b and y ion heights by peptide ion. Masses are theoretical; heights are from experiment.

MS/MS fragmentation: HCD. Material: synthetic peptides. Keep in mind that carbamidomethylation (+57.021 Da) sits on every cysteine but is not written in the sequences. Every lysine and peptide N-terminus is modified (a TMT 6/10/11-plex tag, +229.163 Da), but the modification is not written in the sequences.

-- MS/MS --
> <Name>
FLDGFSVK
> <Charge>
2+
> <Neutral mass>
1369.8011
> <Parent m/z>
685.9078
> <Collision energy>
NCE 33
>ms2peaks
m=376.276 h=61 [y(1)]
m=377.239 h=48 [b(1)]
m=475.344 h=13 [y(2)]
m=490.323 h=26 [b(2)]
m=562.376 h=22 [y(3)]
m=605.350 h=100 [b(3)]
m=662.371 h=10 [b(4)]
m=709.445 h=5 [y(4)]
m=766.466 h=69 [y(5)]
m=809.440 h=7 [b(5)]
m=881.493 h=13 [y(6)]
m=896.472 h=5 [b(6)]
m=994.577 h=9 [y(7)]

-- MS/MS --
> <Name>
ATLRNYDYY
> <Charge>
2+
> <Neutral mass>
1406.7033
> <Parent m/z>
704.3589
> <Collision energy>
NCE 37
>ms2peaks
m=182.081 h=5 [y(1)]
m=301.207 h=6 [b(1)]
m=336.224 h=10 [b(4)++]
m=345.145 h=6 [y(2)]
m=393.245 h=6 [b(5)++]
m=402.255 h=13 [b(2)]
m=474.777 h=5 [b(6)++]
m=515.339 h=13 [b(3)]
m=532.290 h=100 [b(7)++]
m=613.822 h=6 [b(8)++]
m=671.440 h=2 [b(4)]
m=893.379 h=2 [y(6)]
m=1006.463 h=2 [y(7)]
m=1063.573 h=6 [b(7)]
m=1107.510 h=6 [y(8)]

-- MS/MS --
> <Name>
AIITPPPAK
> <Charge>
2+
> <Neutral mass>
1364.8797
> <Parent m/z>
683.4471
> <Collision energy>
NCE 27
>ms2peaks
m=301.207 h=15 [b(1)]
m=369.739 h=5 [y(5)++]
m=376.276 h=7 [y(1)]
m=414.291 h=26 [b(2)]
m=527.375 h=34 [b(3)]
m=544.366 h=5 [y(3)]
m=628.423 h=86 [b(4)]
m=641.418 h=16 [y(4)]
m=738.471 h=100 [y(5)]
m=839.519 h=26 [y(6)]
m=952.603 h=11 [y(7)]
m=1065.687 h=6 [y(8)]

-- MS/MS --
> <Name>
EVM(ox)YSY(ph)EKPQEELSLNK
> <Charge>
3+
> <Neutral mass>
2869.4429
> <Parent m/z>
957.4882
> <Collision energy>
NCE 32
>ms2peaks
m=359.213 h=73 [b(1)]
m=376.276 h=49 [y(1)]
m=458.281 h=66 [b(2)]
m=490.319 h=54 [y(2)]
m=603.403 h=29 [y(3)]
m=605.317 h=25 [b(3)]
m=643.861 h=12 [y(9)++]
m=690.435 h=62 [y(4)]
m=768.380 h=10 [b(4)]
m=792.875 h=86 [b(8)++]
m=803.519 h=55 [y(5)]
m=822.490 h=70 [y(10)++]
m=855.412 h=12 [b(5)]
m=887.012 h=26 [y(11)++]
m=905.430 h=29 [b(10)++]
m=932.561 h=43 [y(6)]
m=969.952 h=27 [b(11)++]
m=1008.526 h=19 [y(12)++]
m=1034.473 h=24 [b(12)++]
m=1052.042 h=21 [y(13)++]
m=1061.604 h=23 [y(7)]
m=1091.015 h=19 [b(13)++]
m=1133.574 h=39 [y(14)++]
m=1207.092 h=16 [y(15)++]
m=1227.484 h=14 [b(7)]
m=1248.094 h=16 [b(16)++]
m=1256.626 h=18 [y(16)++]
m=1286.715 h=100 [y(9)]

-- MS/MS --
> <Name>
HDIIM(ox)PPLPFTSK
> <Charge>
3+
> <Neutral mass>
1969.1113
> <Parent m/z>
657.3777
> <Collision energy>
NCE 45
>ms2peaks
m=184.118 h=2 [b(1)++]
m=241.632 h=8 [b(2)++]
m=298.174 h=11 [b(3)++]
m=354.716 h=6 [b(4)++]
m=367.229 h=13 [b(1)]
m=376.276 h=15 [y(1)]
m=404.742 h=1 [y(5)++]
m=428.233 h=6 [b(5)++]
m=463.308 h=19 [y(2)]
m=482.256 h=100 [b(2)]
m=564.355 h=25 [y(3)]
m=595.340 h=61 [b(3)]
m=708.424 h=30 [b(4)]
m=711.424 h=12 [y(4)]
m=808.477 h=26 [y(5)]
m=855.460 h=7 [b(5)]
m=921.561 h=1 [y(6)]

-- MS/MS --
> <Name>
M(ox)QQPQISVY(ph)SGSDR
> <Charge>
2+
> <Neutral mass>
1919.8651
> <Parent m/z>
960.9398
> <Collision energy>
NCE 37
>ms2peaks
m=175.119 h=100 [y(1)]
m=290.146 h=10 [y(2)]
m=377.206 h=21 [b(1)]
m=434.199 h=19 [y(4)]
m=505.264 h=18 [b(2)]
m=521.231 h=16 [y(5)]
m=633.323 h=37 [b(3)]
m=644.782 h=2 [y(11)++]
m=764.261 h=16 [y(6)]
m=858.434 h=12 [b(5)]
m=863.329 h=9 [y(7)]
m=950.362 h=41 [y(8)]
m=971.518 h=5 [b(6)]
m=1058.550 h=2 [b(7)]
m=1063.446 h=14 [y(9)]
m=1288.557 h=59 [y(11)]
m=1746.761 h=2 [b(13)]

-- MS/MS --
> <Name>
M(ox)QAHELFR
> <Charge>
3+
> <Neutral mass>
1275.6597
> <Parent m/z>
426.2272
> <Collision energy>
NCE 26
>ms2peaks
m=175.119 h=15 [y(1)]
m=322.187 h=10 [y(2)]
m=351.190 h=40 [y(5)++]
m=357.184 h=27 [b(4)++]
m=377.206 h=7 [b(1)]
m=386.709 h=7 [y(6)++]
m=421.705 h=25 [b(5)++]
m=435.271 h=45 [y(3)]
m=450.738 h=2 [y(7)++]
m=478.247 h=10 [b(6)++]
m=505.264 h=26 [b(2)]
m=551.781 h=3 [b(7)++]
m=564.314 h=100 [y(4)]
m=576.301 h=30 [b(3)]
m=701.373 h=34 [y(5)]
m=713.360 h=1 [b(4)]
m=772.410 h=3 [y(6)]
m=900.469 h=1 [y(7)]

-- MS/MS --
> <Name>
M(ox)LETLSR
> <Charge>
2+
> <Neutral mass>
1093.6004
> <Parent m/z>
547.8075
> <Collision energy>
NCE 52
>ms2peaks
m=175.119 h=100 [y(1)]
m=262.151 h=15 [y(2)]
m=375.235 h=27 [y(3)]
m=377.206 h=9 [b(1)]
m=476.283 h=27 [y(4)]
m=490.290 h=4 [b(2)]
m=605.325 h=11 [y(5)]
m=619.332 h=3 [b(3)]
m=718.409 h=11 [y(6)]
m=720.380 h=1 [b(4)]

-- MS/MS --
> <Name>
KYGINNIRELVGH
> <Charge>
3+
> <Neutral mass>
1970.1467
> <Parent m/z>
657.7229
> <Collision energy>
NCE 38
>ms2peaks
m=156.077 h=100 [y(1)]
m=213.098 h=45 [y(2)]
m=294.218 h=10 [b(1)++]
m=312.167 h=6 [y(3)]
m=375.749 h=4 [b(2)++]
m=404.260 h=18 [b(3)++]
m=425.251 h=2 [y(4)]
m=460.802 h=7 [b(4)++]
m=517.824 h=10 [b(5)++]
m=574.845 h=35 [b(6)++]
m=587.428 h=8 [b(1)]
m=631.387 h=12 [b(7)++]
m=709.438 h=7 [b(8)++]
m=710.394 h=3 [y(6)]
m=750.491 h=2 [b(2)]
m=773.959 h=15 [b(9)++]
m=807.513 h=4 [b(3)]
m=823.478 h=3 [y(7)]
m=830.501 h=17 [b(10)++]
m=880.035 h=7 [b(11)++]
m=908.546 h=27 [b(12)++]
m=937.521 h=4 [y(8)]
m=1034.640 h=2 [b(5)]
m=1051.564 h=5 [y(9)]
m=1148.683 h=3 [b(6)]
m=1221.670 h=4 [y(11)]
m=1261.767 h=2 [b(7)]
m=1384.733 h=4 [y(12)]

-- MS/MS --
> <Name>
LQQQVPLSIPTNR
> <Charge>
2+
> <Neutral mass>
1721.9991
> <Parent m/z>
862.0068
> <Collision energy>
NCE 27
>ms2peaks
m=175.119 h=16 [y(1)]
m=343.254 h=40 [b(1)]
m=471.313 h=28 [b(2)]
m=487.262 h=68 [y(4)]
m=599.371 h=16 [b(3)]
m=600.346 h=8 [y(5)]
m=687.378 h=12 [y(6)]
m=727.430 h=36 [b(4)]
m=826.498 h=96 [b(5)]
m=897.515 h=100 [y(8)]
m=996.584 h=20 [y(9)]
m=1036.635 h=12 [b(7)]
m=1123.667 h=16 [b(8)]
m=1124.642 h=24 [y(10)]
m=1236.751 h=40 [b(9)]
m=1252.701 h=20 [y(11)]
m=1380.759 h=32 [y(12)]
m=1548.895 h=8 [b(12)]

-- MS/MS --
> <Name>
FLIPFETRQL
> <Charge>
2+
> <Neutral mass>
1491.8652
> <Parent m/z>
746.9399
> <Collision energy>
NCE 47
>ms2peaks
m=132.102 h=3 [y(1)]
m=260.160 h=5 [y(2)]
m=377.239 h=100 [b(1)]
m=416.262 h=4 [y(3)]
m=490.323 h=76 [b(2)]
m=517.309 h=16 [y(4)]
m=603.407 h=38 [b(3)]
m=646.352 h=1 [y(5)]
m=793.420 h=1 [y(6)]
m=847.528 h=2 [b(5)]
m=890.473 h=10 [y(7)]
m=1003.557 h=3 [y(8)]
m=1116.641 h=2 [y(9)]

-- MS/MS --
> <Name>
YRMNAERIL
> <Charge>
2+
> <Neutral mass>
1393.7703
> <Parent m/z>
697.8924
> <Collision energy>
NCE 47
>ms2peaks
m=132.102 h=14 [y(1)]
m=245.186 h=17 [y(2)]
m=393.234 h=59 [b(1)]
m=397.713 h=41 [b(4)++]
m=401.287 h=76 [y(3)]
m=433.231 h=21 [b(5)++]
m=497.753 h=31 [b(6)++]
m=530.330 h=26 [y(4)]
m=549.335 h=24 [b(2)]
m=601.367 h=21 [y(5)]
m=680.375 h=34 [b(3)]
m=715.410 h=34 [y(6)]
m=794.418 h=21 [b(4)]
m=846.450 h=28 [y(7)]
m=865.455 h=22 [b(5)]
m=994.498 h=100 [b(6)]

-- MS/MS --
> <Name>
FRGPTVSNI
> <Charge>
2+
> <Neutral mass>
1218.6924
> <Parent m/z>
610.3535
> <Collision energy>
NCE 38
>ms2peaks
m=132.102 h=15 [y(1)]
m=246.145 h=29 [y(2)]
m=333.177 h=10 [y(3)]
m=344.211 h=3 [b(4)++]
m=394.734 h=33 [b(5)++]
m=444.269 h=30 [b(6)++]
m=487.785 h=64 [b(7)++]
m=533.340 h=18 [b(2)]
m=544.806 h=100 [b(8)++]
m=590.361 h=6 [b(3)]
m=630.346 h=3 [y(6)]
m=687.367 h=4 [y(7)]
m=788.462 h=14 [b(5)]
m=887.530 h=17 [b(6)]
m=974.562 h=14 [b(7)]
m=1088.605 h=9 [b(8)]